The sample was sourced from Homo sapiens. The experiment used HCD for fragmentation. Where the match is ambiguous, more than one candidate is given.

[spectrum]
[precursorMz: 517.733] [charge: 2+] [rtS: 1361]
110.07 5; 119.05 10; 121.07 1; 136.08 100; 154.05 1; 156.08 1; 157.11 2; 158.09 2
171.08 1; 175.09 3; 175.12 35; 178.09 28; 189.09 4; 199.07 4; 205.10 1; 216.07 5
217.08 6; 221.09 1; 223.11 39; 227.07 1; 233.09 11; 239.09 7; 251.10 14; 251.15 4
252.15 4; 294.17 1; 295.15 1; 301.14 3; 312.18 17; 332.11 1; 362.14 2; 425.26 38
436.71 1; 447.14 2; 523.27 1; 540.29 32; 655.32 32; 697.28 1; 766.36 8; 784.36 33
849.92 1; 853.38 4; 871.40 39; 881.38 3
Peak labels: y1 (175.12), y2 (312.18), y3 (425.26), y4 (540.29), y5 (655.32), y6 (784.36), y7 (871.40), b2 (251.10), y1-18 (157.11), y1-17 (158.09), y2-18 (294.17), y2-17 (295.15), y6-18 (766.36), y7-18 (853.38), b2-18 (233.09), b3-18 (362.14), a2 (223.11), internal SE-28 (189.09), internal SE-18 (199.07), internal SE (217.08), internal IH (251.15), internal SED (332.11), internal SEDD (447.14), immonium H (110.07), immonium Y (136.08)
Leading candidate: YSEDDIHR (0.99)
Mods: none | Chemical formula: C43H63N13O17 | Calculated mass: 1033.4465 Da | Matched intensity: 85% | Bond coverage: 7 of 7 | Observed mass: 1033.451 Da